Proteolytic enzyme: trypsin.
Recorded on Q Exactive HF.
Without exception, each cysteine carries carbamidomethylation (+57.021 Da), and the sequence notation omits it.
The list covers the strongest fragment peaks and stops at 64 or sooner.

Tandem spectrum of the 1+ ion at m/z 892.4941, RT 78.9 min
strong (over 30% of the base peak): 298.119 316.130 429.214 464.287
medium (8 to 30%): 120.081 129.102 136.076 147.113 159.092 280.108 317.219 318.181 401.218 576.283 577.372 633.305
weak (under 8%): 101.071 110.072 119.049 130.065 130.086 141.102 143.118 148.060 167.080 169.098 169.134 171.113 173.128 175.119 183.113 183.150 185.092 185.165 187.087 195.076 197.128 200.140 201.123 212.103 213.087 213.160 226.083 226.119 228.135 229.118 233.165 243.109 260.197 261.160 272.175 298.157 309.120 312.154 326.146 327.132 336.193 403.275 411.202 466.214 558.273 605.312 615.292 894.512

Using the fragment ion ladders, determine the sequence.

The neutral mass is 891.487 Da for the 1+ precursor at m/z 892.4941.

The y series is read from the C-terminus and starts from water plus a proton (19.018):
y1 147.113: +128.095 = K
y2 260.197: +113.084 = L/I
y3 317.219: +57.022 = G
y4 464.287: +147.068 = F
y5 577.372: +113.085 = L/I
From the last y ion up to MH+: 315.12 = a gap that could be E + W

b-ion series, N-terminus onward, starting at 1.007 (a proton):
b2 316.130: +315.123 = a gap that could be E + W
b3 429.214: +113.084 = L/I
b4 576.283: +147.069 = F
b5 633.305: +57.022 = G
End of the b ladder to MH+ - H2O: 241.18 = a gap that could be K + L/I

Combined: (315.123 Da)LFGLK. These steps give only the mass of each gap. L stands for leucine or isoleucine, which have the same mass.

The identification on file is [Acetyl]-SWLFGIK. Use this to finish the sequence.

315.123 = [Acetyl]-SW (calculated 315.122)
Its calculated mass is 891.485 Da, and the precursor gives 891.487.

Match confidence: high
Explained peaks: 429.214 (b3), 464.287 (y4), 316.130 (b2), 317.219 (y3), 159.092 (imm. W), 576.283 (b4), 120.081 (imm. F), 633.305 (b5), 129.102 (y1-H2O), 147.113 (y1), 577.372 (y5), 401.218 (a3), 318.181 (int(LFG)), 260.197 (y2), 233.165 (int(LF-CO)), 261.160 (int(LF)), 615.292 (b5-H2O), 143.118 (int(GI-CO)), 171.113 (int(GI)), 558.273 (b4-H2O), 605.312 (a5)